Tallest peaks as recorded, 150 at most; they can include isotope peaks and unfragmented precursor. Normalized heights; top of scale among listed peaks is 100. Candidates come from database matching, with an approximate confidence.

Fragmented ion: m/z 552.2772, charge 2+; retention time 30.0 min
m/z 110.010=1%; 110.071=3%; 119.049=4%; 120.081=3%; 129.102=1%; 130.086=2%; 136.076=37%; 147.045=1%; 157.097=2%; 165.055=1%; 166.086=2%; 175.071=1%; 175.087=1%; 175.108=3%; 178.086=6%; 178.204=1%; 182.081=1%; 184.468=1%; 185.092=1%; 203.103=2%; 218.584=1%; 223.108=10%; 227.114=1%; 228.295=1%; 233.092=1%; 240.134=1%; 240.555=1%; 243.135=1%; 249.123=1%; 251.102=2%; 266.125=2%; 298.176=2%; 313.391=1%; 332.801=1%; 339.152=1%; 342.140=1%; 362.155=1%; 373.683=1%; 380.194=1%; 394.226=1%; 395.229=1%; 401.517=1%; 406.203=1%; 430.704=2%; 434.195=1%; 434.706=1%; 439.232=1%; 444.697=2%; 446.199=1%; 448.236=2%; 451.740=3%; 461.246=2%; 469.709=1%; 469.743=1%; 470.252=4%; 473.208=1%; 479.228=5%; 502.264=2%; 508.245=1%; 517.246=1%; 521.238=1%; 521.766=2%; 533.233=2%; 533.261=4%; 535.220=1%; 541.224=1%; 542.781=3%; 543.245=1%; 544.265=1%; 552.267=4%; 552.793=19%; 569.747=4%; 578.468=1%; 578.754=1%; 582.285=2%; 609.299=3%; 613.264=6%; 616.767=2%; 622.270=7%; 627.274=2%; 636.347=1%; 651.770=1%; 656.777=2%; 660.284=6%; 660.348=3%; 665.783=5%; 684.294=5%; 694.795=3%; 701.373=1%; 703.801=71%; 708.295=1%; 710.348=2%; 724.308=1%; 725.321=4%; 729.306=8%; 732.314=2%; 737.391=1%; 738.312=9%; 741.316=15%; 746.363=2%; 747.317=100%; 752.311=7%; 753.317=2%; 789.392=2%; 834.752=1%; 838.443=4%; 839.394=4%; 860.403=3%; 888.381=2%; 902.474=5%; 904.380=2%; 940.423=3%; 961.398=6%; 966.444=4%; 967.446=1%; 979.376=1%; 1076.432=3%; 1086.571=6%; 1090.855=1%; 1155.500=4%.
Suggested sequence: SRLDHTEVF
Estimated confidence: 75%
Fragment assignments: 747.317 [y6], 729.306 [y6-H2O], 839.394 [b7], 552.267 [precursor++], 860.403 [y7], 609.299 [b5], 120.081 [immonium F], 110.071 [immonium H], 710.348 [b6], 166.086 [y1], 430.704 [y7++], 469.743 [b8++], 227.114 [b2-NH3]

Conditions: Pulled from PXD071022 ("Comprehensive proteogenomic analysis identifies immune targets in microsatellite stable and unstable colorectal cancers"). The biological source of the sample is Homo sapiens. Experimental condition: material: primary tumor tissue (colon); clinical group: colorectal adenocarcinoma; extract: HLA class I peptides (W6/32 immunoprecipitation). No protease step here; the peptides were measured undigested. Mass spectrometer: Orbitrap Ascend.